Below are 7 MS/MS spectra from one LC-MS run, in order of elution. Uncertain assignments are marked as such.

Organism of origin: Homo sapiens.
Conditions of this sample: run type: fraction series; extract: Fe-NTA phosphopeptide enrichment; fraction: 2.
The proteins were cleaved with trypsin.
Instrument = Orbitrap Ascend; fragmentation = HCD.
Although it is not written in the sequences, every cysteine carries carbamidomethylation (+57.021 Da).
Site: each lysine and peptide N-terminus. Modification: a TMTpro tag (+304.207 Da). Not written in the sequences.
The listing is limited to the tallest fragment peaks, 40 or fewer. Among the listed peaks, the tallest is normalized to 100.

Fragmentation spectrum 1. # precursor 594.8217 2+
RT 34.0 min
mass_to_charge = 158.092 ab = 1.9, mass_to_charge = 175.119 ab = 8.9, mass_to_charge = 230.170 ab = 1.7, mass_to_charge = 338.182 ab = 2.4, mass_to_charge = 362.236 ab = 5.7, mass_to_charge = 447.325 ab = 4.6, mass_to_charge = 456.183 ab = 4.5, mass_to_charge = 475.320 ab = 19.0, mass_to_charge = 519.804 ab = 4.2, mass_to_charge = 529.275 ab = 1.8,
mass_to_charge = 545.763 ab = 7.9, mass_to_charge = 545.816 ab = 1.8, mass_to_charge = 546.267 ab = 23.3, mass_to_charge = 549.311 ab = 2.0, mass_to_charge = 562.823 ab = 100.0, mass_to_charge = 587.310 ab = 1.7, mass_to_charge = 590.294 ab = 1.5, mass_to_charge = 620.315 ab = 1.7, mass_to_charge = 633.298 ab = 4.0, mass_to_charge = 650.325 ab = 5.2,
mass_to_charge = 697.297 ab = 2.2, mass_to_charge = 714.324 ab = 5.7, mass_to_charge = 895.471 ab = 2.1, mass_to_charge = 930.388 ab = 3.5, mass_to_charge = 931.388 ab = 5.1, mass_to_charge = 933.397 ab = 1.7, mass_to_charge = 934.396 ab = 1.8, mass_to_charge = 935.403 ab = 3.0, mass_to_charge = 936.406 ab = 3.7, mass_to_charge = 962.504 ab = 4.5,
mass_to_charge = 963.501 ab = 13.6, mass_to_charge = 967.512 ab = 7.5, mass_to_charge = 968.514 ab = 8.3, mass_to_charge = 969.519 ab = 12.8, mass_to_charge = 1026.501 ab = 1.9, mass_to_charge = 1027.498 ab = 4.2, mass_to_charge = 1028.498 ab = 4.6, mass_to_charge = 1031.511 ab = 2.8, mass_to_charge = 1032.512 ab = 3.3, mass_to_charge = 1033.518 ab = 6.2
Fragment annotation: y(1) +R = 175.119, y(6) = 714.324, b(1) +G = 362.236, b(2) +L = 475.320, y(1)-NH3 = 158.092, y(6)-CH4SO = 650.325, y(6)-NH3 = 697.297, a(2) = 447.325, precursor-CH4SO^2+ = 562.823
Possible identities:
* GLPPS[Dehydrated]M[Oxidation]ER (35%)
* other (65%)
Measured neutral mass: 1187.629 Da

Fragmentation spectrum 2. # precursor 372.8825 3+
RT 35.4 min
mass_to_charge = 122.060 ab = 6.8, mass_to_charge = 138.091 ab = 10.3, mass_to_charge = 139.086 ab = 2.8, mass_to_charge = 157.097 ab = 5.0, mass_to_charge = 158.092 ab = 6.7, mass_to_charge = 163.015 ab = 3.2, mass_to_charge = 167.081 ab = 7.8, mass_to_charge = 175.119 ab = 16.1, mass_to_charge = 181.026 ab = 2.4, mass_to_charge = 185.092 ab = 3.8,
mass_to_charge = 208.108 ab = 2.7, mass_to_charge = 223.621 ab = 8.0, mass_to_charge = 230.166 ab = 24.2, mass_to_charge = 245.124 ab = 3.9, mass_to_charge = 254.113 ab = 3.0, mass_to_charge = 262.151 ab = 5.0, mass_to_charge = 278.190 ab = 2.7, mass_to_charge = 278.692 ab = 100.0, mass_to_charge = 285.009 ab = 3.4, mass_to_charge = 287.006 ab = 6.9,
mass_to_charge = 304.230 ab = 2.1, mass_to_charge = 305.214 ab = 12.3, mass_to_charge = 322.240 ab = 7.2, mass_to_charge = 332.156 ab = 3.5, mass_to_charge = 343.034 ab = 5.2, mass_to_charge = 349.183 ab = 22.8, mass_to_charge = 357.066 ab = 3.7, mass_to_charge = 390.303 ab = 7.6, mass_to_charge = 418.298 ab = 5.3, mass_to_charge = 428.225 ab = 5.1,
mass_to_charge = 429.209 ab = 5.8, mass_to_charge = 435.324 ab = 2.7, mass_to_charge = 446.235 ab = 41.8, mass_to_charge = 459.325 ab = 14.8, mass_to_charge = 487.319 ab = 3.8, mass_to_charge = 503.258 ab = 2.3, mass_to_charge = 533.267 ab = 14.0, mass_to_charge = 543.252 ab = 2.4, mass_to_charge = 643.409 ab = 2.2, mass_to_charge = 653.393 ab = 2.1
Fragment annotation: y(1) +R = 175.119, y(2) +S = 262.151, y(3) +S = 349.183, y(4) +P = 446.235, y(4)^2+ = 223.621, y(5) +S = 533.267, b(1) +L = 418.298, b(2) +S[Dehydrated] = 487.319, y(1)-NH3 = 158.092, y(2)-NH3 = 245.124, y(3)-NH3 = 332.156, y(4)-H2O = 428.225, y(4)-NH3 = 429.209, b(4)-H2O = 653.393, a(1) = 390.303, a(2) = 459.325, internal-S[Dehydrated]P-CO = 139.086, internal-PS-CO = 157.097, internal-S[Dehydrated]P = 167.081, internal-PS = 185.092, internal-S[Dehydrated]PS = 254.113, tag ion = 305.214
Possible identities:
* LS[Dehydrated]PSPSSR (85%)
* other (15%)
Mods: dehydration on S2
Chemical formula: C42[13C]7H82N12[15N]2O15
Precursor error: -0.3 ppm
Bond coverage: 7 of 7
Measured neutral mass: 1115.626 Da

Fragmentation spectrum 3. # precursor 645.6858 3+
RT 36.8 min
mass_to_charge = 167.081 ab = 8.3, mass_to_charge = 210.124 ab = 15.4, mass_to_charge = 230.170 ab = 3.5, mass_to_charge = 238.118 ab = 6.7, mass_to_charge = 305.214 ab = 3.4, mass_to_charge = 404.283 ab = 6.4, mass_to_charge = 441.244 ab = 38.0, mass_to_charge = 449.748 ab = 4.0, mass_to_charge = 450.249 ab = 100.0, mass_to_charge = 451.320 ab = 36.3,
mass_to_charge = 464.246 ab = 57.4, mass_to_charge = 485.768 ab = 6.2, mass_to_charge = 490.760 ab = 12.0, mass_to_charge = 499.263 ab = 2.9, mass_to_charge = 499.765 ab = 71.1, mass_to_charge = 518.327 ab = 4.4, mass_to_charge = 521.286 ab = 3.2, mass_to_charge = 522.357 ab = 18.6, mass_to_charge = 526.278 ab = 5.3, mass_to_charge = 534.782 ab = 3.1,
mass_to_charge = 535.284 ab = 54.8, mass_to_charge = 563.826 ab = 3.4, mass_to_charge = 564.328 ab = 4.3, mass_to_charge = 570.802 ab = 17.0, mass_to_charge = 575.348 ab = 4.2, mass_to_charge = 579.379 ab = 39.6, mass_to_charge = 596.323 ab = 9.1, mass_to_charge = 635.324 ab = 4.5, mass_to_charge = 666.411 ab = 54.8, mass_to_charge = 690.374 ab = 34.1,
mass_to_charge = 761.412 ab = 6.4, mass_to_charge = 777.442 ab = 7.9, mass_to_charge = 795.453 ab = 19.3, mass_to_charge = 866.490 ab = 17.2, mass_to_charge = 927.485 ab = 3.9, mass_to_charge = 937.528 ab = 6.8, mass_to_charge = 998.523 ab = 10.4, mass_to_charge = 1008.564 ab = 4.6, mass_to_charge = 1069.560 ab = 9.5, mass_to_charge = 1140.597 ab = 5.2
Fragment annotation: y(1) +K = 451.320, y(2) +A = 522.357, y(3) +G = 579.379, y(4) +S = 666.411, y(5) +E = 795.453, y(6) +A = 866.490, y(7) +A = 937.528, y(8) +A = 1008.564, b(1) +V = 404.283, b(2) +N = 518.327, b(3) +G = 575.348, b(4) +D = 690.374, b(5) +A = 761.412, b(7) +S[Dehydrated]P = 927.485, b(8) +A = 998.523, b(9) +A = 1069.560, b(10) +A = 1140.597, y(5)-H2O = 777.442, internal-S[Dehydrated]P = 167.081, internal-AS[Dehydrated]P = 238.118, tag ion = 305.214
Possible identities:
* VNGDAS[Dehydrated]PAAAESGAK (85%)
* other (15%)
Mods: dehydration on S6
Chemical formula: C70[13C]14H137N19[15N]4O28
Precursor error: +0.1 ppm
Bond coverage: 13 of 14
Source protein: Myristoylated alanine-rich C-kinase substrate (MARCKS, P29966)
Measured neutral mass: 1934.036 Da

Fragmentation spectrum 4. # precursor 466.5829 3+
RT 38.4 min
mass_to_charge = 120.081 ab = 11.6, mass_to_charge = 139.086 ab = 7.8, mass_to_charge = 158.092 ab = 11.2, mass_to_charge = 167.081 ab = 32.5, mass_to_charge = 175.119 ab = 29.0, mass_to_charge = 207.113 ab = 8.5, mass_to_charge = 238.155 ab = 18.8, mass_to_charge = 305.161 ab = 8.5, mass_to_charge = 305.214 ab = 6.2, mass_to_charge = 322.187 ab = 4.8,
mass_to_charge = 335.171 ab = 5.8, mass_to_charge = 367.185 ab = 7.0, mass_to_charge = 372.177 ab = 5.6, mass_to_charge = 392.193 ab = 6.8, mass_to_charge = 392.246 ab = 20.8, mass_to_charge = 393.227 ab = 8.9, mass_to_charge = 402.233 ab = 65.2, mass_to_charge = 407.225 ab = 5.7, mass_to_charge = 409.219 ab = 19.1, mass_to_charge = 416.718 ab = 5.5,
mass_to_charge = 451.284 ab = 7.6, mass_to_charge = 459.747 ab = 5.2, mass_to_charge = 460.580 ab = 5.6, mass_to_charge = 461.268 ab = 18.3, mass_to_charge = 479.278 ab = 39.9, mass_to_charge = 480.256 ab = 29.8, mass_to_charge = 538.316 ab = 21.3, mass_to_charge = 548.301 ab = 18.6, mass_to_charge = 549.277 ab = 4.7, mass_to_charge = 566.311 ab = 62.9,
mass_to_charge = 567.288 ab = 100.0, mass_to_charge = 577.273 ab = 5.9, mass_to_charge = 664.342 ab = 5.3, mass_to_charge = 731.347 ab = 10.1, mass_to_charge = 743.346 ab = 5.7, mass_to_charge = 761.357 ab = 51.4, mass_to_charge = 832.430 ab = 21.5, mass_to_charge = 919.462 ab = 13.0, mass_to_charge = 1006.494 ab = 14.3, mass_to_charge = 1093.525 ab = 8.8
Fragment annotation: y(1) +R = 175.119, y(2) +F = 322.187, y(3) +S = 409.219, y(4) +A = 480.256, y(5) +S = 567.288, y(6) +P = 664.342, y(7)^2+ +S[Dehydrated] = 367.185, y(8) +V = 832.430, y(8)^2+ = 416.718, y(9) +S = 919.462, y(10) +S = 1006.494, b(1) +S = 392.246, b(2) +S = 479.278, b(3) +S = 566.311, y(1)-NH3 = 158.092, y(2)-NH3 = 305.161, y(3)-NH3 = 392.193, y(5)-H2O = 549.277, b(2)-H2O = 461.268, b(3)-H2O = 548.301, a(2) = 451.284, a(3) = 538.316, precursor-H2O^3+ = 460.580, internal-S[Dehydrated]P-CO = 139.086, internal-S[Dehydrated]P = 167.081, imm(F) = 120.081, tag ion = 305.214
Possible identities:
* SSSVS[Dehydrated]PSASFR (90%)
Mods: dehydration on S5
Chemical formula: C54[13C]7H97N15[15N]2O20
Precursor error: -0.2 ppm
Bond coverage: 10 of 10
Source protein: Transducin-like enhancer protein 4 (TLE4, Q04727)
Measured neutral mass: 1396.727 Da

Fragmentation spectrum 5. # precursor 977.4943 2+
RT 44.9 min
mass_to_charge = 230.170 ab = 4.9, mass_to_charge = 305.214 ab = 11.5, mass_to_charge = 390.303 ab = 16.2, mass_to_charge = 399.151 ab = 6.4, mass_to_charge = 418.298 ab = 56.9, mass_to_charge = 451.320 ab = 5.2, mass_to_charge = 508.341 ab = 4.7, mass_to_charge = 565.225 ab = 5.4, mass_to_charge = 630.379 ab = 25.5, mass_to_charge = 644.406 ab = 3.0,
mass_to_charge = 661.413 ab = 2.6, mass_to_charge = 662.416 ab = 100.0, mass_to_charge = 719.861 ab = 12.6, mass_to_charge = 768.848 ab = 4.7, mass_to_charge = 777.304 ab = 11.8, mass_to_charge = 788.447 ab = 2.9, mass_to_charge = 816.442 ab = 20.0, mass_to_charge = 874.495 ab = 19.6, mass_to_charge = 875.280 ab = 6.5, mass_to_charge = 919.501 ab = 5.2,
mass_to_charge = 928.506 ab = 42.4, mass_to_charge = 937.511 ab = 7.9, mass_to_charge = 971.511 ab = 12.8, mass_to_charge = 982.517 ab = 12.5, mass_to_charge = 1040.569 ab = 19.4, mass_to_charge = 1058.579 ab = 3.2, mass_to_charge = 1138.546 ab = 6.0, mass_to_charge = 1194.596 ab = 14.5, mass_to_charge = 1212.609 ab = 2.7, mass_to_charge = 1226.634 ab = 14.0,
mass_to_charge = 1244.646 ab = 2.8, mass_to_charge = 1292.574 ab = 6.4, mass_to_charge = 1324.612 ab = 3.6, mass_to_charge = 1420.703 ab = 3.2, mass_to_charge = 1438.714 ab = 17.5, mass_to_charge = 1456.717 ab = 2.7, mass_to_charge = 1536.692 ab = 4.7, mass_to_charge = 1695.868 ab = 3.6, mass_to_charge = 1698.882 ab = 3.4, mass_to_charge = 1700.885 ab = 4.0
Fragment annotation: y(1) +K = 451.320, y(2) +G = 508.341, y(4) +PG = 662.416, y(6) +PD = 874.495, y(8) +PS[Phospho] = 1138.546, y(10) +GE = 1324.612, y(12) +PN[Deamidated] = 1536.692, y(12)^2+ = 768.848, b(1) +L = 418.298, b(3) +PN[Deamidated] = 630.379, b(5) +GE = 816.442, b(9) = 1292.574, y(4)-H2O = 644.406, y(8)-H3PO4 = 1040.569, y(10)-H3PO4 = 1226.634, y(12)-H3PO4 = 1438.714, y(12)-H3PO4^2+ = 719.861, b(7)-H3PO4 = 982.517, b(9)-H3PO4 = 1194.596, a(1) = 390.303, a(5) = 788.447, precursor-H3PO4^2+ = 928.506, internal-PN[Deamidated]GE = 399.151, tag ion = 305.214
Possible identities:
* LPN[Deamidated]GEPS[Phospho]PDPGGK (90%)
Mods: deamidation on N3 and phosphorylation on S7
Chemical formula: C70[13C]14H135N16[15N]4O30P
Precursor error: -0.1 ppm
Bond coverage: 7 of 12
Source protein: TSC22 domain family protein 4 (TSC22D4, Q9Y3Q8)
Measured neutral mass: 1952.974 Da

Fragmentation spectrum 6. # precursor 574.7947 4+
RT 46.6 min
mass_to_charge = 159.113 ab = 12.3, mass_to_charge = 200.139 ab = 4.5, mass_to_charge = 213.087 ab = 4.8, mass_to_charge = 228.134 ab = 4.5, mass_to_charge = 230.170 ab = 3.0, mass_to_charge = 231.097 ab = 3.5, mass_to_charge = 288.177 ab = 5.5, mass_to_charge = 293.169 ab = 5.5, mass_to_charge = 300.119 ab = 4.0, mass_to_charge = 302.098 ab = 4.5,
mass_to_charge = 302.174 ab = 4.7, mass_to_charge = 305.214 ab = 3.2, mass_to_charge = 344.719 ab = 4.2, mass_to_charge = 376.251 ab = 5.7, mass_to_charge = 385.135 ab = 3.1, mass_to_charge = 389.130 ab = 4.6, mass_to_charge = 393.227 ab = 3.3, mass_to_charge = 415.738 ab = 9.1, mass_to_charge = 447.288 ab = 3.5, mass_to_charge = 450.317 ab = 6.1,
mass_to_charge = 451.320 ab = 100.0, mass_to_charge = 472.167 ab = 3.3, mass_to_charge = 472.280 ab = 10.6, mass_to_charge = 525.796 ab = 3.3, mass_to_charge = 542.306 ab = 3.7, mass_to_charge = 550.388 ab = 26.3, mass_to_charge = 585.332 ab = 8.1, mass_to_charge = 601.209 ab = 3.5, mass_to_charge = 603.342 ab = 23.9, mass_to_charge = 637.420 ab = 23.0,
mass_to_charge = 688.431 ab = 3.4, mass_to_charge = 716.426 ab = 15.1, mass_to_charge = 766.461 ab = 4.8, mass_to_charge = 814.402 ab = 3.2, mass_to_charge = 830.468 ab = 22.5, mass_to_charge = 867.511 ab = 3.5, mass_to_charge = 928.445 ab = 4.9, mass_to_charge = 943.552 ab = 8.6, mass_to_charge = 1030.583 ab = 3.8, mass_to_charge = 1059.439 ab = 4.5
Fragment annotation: y(1) +K = 451.320, y(2) +V = 550.388, y(3) +S = 637.420, y(4) +E = 766.461, y(5) +T = 867.511, b(1) +A = 376.251, b(2) +A = 447.288, b(5) +S[Phospho]SL = 814.402, b(6) +N = 928.445, b(4)-H3PO4 = 603.342, b(5)-H3PO4 = 716.426, b(6)-H3PO4 = 830.468, b(7)-H3PO4 = 943.552, b(8)-H3PO4 = 1030.583, internal-LN-CO = 200.139, internal-ET-H2O = 213.087, internal-LN = 228.134, internal-ET = 231.097, internal-N[Deamidated]GE = 302.098, internal-SN[Deamidated]GE = 389.130, tag ion = 305.214
Possible identities:
* AAS[Phospho]SLNLSN[Deamidated]GETESVK (90%)
Mods: phosphorylation on S3 and deamidation on N9
Chemical formula: C81[13C]14H161N20[15N]4O38P
Precursor error: +0.2 ppm
Bond coverage: 9 of 15
Source protein: Mitogen-activated protein kinase kinase kinase kinase 4 (MAP4K4, O95819)
Measured neutral mass: 2295.150 Da

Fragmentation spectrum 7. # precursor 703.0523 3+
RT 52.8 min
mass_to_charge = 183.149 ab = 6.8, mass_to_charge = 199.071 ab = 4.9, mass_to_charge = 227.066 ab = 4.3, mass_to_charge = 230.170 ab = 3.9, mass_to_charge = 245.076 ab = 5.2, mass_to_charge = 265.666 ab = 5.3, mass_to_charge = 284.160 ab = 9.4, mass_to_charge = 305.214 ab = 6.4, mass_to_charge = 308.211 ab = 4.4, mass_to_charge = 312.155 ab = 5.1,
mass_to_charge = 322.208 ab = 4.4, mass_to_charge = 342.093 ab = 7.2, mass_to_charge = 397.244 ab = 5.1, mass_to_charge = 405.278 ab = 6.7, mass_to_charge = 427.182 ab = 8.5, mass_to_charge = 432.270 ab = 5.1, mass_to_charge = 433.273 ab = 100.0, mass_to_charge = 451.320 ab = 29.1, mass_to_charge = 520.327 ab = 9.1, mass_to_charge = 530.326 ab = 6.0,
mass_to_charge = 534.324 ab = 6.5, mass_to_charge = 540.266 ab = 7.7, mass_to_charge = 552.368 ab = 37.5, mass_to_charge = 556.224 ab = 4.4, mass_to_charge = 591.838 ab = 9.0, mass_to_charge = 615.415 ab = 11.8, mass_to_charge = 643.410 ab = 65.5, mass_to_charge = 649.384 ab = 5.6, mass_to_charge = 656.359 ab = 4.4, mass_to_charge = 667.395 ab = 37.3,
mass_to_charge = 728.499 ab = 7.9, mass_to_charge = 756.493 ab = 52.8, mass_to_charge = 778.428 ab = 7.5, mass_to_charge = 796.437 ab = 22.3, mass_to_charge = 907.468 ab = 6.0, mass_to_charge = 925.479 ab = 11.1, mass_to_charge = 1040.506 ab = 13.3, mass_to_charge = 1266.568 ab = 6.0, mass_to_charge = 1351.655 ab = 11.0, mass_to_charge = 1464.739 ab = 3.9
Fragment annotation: y(1) +K = 451.320, y(2) +T = 552.368, y(3) +D = 667.395, y(4) +E = 796.437, y(5) +E = 925.479, y(6) +D = 1040.506, y(9) +LS[Dehydrated]E = 1351.655, y(10) +L = 1464.739, b(1) +Q = 433.273, b(2) +P = 530.326, b(3) +L = 643.410, b(4) +L = 756.493, y(3)-H2O = 649.384, y(4)-H2O = 778.428, y(5)-H2O = 907.468, a(1) = 405.278, a(3) = 615.415, a(4) = 728.499, internal-S[Dehydrated]E = 199.071, internal-ED-H2O = 227.066, internal-ED = 245.076, internal-LS[Dehydrated]E = 312.155, internal-LS[Dehydrated]ED = 427.182, tag ion = 305.214
Possible identities:
* QPLLLS[Dehydrated]EDEEDTK (80%)
* QPLLLSE[Dehydrated]DEEDTK (5%)
Measured neutral mass: 2106.135 Da